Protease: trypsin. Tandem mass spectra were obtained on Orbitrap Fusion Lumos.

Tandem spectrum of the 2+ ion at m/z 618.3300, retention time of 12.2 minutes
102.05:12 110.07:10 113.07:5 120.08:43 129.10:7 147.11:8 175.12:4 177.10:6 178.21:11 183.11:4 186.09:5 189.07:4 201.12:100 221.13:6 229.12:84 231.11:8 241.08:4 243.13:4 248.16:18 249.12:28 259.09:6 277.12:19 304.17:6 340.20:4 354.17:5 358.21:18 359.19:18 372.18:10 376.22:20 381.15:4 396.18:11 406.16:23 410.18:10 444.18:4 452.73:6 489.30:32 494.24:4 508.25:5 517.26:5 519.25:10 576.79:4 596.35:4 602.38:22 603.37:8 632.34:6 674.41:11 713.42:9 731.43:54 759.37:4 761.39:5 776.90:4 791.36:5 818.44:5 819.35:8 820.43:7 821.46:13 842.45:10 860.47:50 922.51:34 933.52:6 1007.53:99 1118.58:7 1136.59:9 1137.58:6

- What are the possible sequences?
  VEFEELLQTK (confidence 99%)

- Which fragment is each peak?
  immonium E	102.05
immonium F	120.08
y1-H2O	129.10
y1	147.11
a2	201.12
b2	229.12
EE-H2O internal	241.08
EL internal	243.13
y2	248.16
EF-CO internal	249.12
EE internal	259.09
EF internal	277.12
EEL-H2O internal	354.17
y3-H2O	358.21
y3-NH3	359.19
EEL internal	372.18
y3	376.22
EFE internal	406.16
y4	489.30
y5	602.38
y6-H2O	713.42
y6	731.43
y7-H2O	842.45
y7	860.47
y8	1007.53
y9-H2O	1118.58

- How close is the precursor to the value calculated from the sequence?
  The m/z should be 618.3295 in theory, so the error is +0.8 ppm.

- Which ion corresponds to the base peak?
  m/z 201.12, ion a2, the first 2 residues (VE), charge 1+, minus CO.